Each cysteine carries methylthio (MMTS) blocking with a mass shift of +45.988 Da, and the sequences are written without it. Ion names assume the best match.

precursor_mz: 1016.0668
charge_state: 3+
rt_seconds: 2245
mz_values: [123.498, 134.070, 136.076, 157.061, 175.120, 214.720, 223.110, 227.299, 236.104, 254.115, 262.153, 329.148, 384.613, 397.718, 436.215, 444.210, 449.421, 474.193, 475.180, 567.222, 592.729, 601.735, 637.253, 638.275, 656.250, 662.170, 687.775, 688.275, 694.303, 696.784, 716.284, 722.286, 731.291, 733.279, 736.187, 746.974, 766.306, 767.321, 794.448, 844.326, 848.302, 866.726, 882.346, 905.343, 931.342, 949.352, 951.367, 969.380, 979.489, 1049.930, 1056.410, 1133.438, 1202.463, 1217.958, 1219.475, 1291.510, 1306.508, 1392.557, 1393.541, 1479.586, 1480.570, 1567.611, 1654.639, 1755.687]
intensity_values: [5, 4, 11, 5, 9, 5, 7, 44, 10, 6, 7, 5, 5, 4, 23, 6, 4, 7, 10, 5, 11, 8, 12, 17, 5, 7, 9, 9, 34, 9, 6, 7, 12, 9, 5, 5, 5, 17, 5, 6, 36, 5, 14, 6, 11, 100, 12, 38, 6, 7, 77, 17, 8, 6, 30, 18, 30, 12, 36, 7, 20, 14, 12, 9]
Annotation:
175.120  y(1) +R
262.153  y(2) +S
436.215  y(4) +SS
638.275  y(6) +SD
767.321  y(7) +E
882.346  y(8) +D
969.380  y(9) +S
1056.410  y(10) +S
1219.475  y(11) +Y
1306.508  y(12) +S
1393.541  y(13) +S
1480.570  y(14) +S
1567.611  y(15) +S
1654.639  y(16) +S
1755.687  y(17) +T
474.193  b(4)
733.279  b(7) +SGD
848.302  b(8) +D
949.352  b(9) +T
475.180  b(9)^2
1133.438  b(11) +PS
567.222  b(11)^2
1291.510  b(13) +SA
1392.557  b(14) +T
696.784  b(14)^2
1479.586  b(15) +S
951.367  y(9)-H2O
931.342  b(9)-H2O
1202.463  b(12)-H2O
601.735  b(12)-H2O^2
637.253  b(13)-H2O^2
687.775  b(14)-H2O^2
688.275  b(14)-NH3^2
731.291  b(15)-H2O^2
444.210  int(PSSAT)
136.076  imm Y
Proposed peptide: RDSDSGDDTPSSATSSSSSYSSDESDSSSR [very high, 99%]
Mods: none | Formula: C113H176N36O63 | Monoisotopic mass: 3045.1675 Da | Precursor error: +3.6 ppm | Explained intensity: 75% | Bonds covered: 20 of 29 | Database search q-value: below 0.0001 | Measured neutral mass: 3045.179 Da | Residues the ladder does not order: R1-D4, S5-D7, P10-S11, S12-A13, S25-D26

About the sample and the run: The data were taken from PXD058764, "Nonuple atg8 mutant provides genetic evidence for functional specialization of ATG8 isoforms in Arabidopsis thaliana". Material from Arabidopsis thaliana was analysed. For digestion, trypsin was used. The fragmentation method was HCD, and the measurements were made on Orbitrap Exploris 480.